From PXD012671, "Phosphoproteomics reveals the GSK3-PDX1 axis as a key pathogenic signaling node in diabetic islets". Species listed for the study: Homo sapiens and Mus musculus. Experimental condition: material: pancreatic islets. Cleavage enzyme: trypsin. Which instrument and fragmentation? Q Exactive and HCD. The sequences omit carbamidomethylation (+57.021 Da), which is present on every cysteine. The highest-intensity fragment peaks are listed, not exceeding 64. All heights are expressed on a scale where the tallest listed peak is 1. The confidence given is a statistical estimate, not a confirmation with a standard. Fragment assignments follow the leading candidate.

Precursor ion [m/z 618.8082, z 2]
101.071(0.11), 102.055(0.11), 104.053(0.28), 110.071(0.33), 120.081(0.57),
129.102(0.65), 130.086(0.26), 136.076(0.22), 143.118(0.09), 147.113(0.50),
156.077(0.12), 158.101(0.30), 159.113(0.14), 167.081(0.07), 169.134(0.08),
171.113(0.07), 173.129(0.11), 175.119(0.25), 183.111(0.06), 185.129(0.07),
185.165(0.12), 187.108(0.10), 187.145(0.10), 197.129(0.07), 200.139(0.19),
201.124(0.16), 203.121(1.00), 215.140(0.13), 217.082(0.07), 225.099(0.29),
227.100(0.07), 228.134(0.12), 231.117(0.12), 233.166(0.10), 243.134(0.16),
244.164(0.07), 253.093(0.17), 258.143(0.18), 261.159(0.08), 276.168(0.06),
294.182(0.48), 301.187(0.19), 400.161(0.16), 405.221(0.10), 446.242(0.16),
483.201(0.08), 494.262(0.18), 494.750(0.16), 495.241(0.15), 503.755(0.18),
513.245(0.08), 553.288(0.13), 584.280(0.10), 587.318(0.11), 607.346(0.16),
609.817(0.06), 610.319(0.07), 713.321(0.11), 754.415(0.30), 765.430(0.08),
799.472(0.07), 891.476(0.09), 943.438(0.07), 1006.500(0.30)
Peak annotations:
147.113	y1
294.182	y2
494.262	y4
607.346	y5
754.415	y6
891.476	y7
446.242	y7^2
1006.500	y8
503.755	y8^2
553.288	y9^2
231.117	b2
483.201	b4
943.438	b8
129.102	y1-H2O
130.086	y1-NH3
494.750	y8-H2O^2
495.241	y8-NH3^2
203.121	a2
185.129	int(IA)
225.099	int(N[+0.9840]H-CO)
233.166	int(FI-CO)
253.093	int(N[+0.9840]H)
261.159	int(FI)
400.161	int(N[+0.9840]HF)
513.245	int(N[+0.9840]HFI)
102.055	Imm-E
104.053	Imm-M
110.071	Imm-H
120.081	Imm-F
Peptide: MVN[+0.9840]HFIAEFK (confidence 99%)
Theoretical neutral mass: 1235.6009 Da | Matched intensity: 64% | Bond coverage: 8 of 9 | Neutral mass: 1235.602 Da | Order not fixed by the main ion series: A7-E8